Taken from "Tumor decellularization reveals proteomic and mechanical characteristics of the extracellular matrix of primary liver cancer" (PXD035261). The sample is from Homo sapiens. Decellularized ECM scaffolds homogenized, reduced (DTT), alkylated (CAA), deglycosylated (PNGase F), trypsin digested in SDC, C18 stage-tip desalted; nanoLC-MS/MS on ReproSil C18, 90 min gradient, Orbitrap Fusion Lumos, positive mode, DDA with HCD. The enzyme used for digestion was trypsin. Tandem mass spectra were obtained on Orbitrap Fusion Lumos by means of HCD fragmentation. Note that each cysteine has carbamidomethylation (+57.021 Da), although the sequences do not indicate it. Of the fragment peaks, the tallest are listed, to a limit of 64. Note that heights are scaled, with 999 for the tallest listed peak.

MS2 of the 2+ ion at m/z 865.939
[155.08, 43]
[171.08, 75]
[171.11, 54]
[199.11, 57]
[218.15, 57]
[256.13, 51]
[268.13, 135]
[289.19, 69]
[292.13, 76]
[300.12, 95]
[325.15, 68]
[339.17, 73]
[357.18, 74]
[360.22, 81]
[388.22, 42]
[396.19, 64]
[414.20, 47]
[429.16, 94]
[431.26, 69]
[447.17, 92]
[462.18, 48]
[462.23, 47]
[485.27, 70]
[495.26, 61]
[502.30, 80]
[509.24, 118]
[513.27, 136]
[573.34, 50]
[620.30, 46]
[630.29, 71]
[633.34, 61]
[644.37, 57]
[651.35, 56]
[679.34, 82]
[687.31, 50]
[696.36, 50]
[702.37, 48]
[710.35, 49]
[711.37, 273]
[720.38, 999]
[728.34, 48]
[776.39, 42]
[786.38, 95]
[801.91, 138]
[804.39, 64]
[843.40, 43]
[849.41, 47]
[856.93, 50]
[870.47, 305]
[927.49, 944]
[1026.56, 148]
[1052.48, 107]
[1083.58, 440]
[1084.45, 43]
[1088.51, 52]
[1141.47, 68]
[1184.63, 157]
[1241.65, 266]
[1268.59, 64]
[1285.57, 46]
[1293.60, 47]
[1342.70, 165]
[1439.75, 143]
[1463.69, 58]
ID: AGYPTGTGVGPQ(deam)AAAAAAAK, 0.95
Theoretical neutral mass: 1729.8635 Da; Bond coverage: 16 of 19; Source protein: Elastin (ELN, P15502); Protein positions: 242-261; Order not fixed by the main ion series: A1-G2, P11-Q12, A19-K20
Fragment matches: 218.15 y2; 289.19 y3; 360.22 y4; 431.26 y5; 502.30 y6; 573.34 y7; 644.37 y8; 870.47 y10; 927.49 y11; 1026.56 y12; 1083.58 y13; 1184.63 y14; 1241.65 y15; 1342.70 y16; 1439.75 y17; 720.38 y17(2+); 801.91 y18(2+); 292.13 b3; 804.39 b9; 485.27 y6-17; 711.37 y17-18(2+); 630.29 b7-18; 687.31 b8-18; 786.38 b9-18; 843.40 b10-18; 776.39 a9; 856.93 parent-18(2+); 155.08 internal GP; 171.11 internal PT-28; 199.11 internal PT; 256.13 internal PTG; 357.18 internal PTGT; 414.20 internal PTGTG; 513.27 internal PTGTGV